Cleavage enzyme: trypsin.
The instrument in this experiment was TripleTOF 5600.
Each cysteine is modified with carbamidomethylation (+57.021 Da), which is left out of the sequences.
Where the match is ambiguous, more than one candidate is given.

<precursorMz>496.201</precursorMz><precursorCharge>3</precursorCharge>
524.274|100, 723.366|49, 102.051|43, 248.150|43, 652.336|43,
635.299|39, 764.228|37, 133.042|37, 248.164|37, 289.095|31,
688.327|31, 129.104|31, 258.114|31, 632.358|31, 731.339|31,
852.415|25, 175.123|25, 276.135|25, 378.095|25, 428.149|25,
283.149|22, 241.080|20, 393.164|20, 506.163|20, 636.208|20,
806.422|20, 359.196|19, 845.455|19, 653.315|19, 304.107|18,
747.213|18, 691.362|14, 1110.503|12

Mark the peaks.
248.164 [y2], 524.274 [y4], 652.336 [y5], 723.366 [y6], 852.415 [y7], 378.095 [b3], 764.228 [b6], 129.104 [y1-H2O], 359.196 [y3-H2O], 635.299 [y5-NH3], 747.213 [b6-NH3], 276.135 [internal QF], 289.095 [internal CQ], 133.042 [immonium C(cam)]

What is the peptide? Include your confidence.
GCCQEEAQFETK (secure, 99%)

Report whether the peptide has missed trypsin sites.
Count: 0.

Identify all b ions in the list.
b3 and b6.

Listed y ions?
y2, y4, y5, y6 and y7.